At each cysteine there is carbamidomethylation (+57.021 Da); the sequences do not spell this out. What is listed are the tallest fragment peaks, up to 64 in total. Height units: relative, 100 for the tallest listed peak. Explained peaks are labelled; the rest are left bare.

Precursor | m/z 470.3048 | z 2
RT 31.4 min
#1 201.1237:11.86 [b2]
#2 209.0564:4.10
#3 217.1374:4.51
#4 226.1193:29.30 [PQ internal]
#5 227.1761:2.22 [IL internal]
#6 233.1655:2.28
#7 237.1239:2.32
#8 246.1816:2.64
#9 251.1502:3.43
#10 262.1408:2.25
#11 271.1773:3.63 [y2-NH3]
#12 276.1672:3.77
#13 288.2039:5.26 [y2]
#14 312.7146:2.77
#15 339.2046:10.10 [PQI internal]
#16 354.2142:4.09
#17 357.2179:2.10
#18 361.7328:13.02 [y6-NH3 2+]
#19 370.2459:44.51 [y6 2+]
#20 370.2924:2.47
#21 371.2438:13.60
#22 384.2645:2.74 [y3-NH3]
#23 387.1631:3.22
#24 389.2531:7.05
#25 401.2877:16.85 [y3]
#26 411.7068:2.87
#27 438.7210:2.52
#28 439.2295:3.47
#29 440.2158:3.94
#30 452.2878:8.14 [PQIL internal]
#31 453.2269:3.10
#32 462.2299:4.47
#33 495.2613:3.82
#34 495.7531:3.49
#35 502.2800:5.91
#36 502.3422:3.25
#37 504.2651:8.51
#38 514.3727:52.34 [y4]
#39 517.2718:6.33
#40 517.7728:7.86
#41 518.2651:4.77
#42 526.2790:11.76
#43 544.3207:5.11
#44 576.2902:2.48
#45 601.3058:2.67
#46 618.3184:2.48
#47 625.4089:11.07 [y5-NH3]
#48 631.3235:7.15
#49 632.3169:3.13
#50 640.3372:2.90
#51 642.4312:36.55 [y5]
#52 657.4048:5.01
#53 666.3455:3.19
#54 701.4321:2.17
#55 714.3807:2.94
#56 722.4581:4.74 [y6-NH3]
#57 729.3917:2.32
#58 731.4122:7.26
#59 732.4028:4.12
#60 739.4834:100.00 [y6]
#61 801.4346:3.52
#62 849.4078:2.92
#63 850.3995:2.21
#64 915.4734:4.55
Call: TVPQILLR (confidence 99%)
Modifications: none; Calculated monoisotopic mass: 938.5913 Da; Precursor mass error: +4.0 ppm; Intensity explained: 63%; Backbone bonds with an ion: 5 of 7; From protein: Aldo-keto reductase AKR2E4-like (LOC113511349, A0ABM3N7C6); Location: 265-272; Organism: Galleria mellonella; Precursor neutral mass: 938.595 Da; Residues whose order the peaks leave open: T1-V2, L7-R8

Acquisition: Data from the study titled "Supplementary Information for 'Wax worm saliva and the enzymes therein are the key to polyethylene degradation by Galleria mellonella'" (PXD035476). Organism: Galleria mellonella. Sample details: material: saliva; time: larva; medium: beeswax. For digestion, trypsin was used. Recorded on Q Exactive HF.